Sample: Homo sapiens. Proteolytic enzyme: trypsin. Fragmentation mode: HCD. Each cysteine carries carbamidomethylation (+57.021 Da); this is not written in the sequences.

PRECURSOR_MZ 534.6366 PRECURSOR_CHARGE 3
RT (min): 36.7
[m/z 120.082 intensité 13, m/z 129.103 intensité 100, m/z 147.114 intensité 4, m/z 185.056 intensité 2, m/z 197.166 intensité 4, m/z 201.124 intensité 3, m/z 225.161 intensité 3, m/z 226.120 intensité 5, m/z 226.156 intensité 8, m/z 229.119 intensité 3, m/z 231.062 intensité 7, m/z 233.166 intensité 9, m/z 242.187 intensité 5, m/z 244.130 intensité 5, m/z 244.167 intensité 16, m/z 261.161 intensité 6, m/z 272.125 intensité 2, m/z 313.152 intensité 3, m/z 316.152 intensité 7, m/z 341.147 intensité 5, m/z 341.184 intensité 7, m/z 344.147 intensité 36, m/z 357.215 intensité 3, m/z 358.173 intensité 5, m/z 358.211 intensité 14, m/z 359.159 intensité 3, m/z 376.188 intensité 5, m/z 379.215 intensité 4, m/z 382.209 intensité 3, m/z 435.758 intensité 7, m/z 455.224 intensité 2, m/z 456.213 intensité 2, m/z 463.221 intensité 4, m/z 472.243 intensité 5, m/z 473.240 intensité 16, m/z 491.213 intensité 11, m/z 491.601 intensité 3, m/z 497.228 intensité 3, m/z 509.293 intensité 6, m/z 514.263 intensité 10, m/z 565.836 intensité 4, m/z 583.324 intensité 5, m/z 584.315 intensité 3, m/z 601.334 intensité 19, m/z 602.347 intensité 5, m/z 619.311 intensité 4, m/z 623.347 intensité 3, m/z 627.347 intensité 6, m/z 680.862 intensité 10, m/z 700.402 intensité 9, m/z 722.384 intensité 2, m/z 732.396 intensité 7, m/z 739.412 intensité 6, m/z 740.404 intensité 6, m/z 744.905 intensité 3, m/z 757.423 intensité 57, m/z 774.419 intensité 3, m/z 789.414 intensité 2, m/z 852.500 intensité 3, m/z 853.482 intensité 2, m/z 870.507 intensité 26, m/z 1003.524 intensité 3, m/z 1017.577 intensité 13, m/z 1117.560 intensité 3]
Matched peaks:
mz,ion
147.114,y(1) +K
244.167,y(2) +P
358.211,y(3) +N
473.240,y(4) +D
601.334,y(5) +K
700.402,y(6) +V
757.423,y(7) +G
379.215,y(7)^2
870.507,y(8) +L
435.758,y(8)^2
1017.577,y(9) +F
509.293,y(9)^2
565.836,y(10)^2 +L
623.347,y(11)^2 +D
680.862,y(12)^2 +D
744.905,y(13)^2 +K
242.187,b(2) +LK
357.215,b(3) +D
472.243,b(4) +D
732.396,b(6) +LF
129.103,y(1)-H2O
226.156,y(2)-H2O
341.184,y(3)-NH3
455.224,y(4)-H2O
456.213,y(4)-NH3
583.324,y(5)-H2O
739.412,y(7)-H2O
740.404,y(7)-NH3
852.500,y(8)-H2O
853.482,y(8)-NH3
225.161,b(2)-NH3
201.124,int. DL-CO
229.119,int. DL
231.062,int. DD
233.166,int. LF-CO
244.130,int. KD
261.161,int. LF
344.147,int. DDL
358.173,int. KDN
359.159,int. KDD
376.188,int. DLF
491.213,int. DDLF
120.082,immonium F
Hits:
- LKDDLFLGVKDNPK (99%)
PTMs: none; Matched intensity: 86%; Bond coverage: 13 of 13; Source protein: Histone-lysine N-methyltransferase SMYD1 (SMYD1, Q8NB12); Organism: Homo sapiens